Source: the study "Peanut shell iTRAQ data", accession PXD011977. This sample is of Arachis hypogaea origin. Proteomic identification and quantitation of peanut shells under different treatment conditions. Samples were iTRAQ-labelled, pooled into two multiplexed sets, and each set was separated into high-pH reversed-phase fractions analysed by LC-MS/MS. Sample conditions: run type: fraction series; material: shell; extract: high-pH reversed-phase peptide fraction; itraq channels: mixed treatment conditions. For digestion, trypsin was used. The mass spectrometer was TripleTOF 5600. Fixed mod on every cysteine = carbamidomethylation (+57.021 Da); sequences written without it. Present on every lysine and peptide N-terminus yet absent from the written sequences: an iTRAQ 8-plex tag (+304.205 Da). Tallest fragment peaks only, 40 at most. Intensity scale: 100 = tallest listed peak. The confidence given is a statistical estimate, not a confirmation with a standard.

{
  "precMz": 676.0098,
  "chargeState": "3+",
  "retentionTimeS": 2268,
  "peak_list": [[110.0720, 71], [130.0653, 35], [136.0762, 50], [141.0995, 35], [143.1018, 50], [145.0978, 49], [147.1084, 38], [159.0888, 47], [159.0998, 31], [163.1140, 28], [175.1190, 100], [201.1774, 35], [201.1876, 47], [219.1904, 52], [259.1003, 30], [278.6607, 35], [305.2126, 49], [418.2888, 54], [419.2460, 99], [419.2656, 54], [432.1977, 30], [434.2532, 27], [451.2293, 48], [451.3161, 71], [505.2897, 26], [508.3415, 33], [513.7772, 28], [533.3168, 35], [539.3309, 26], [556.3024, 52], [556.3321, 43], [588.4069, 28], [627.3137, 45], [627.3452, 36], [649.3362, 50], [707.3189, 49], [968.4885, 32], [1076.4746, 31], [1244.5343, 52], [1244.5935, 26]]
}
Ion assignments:
y1: 175.1190
y3: 451.2293
y8: 1076.4746
b2²⁺: 278.6607
Imm-H: 110.0720
tag ion: 305.2126
Potential peptides:
#1 NHILPAFESFDFER, moderate
Neutral mass: 2025.008 Da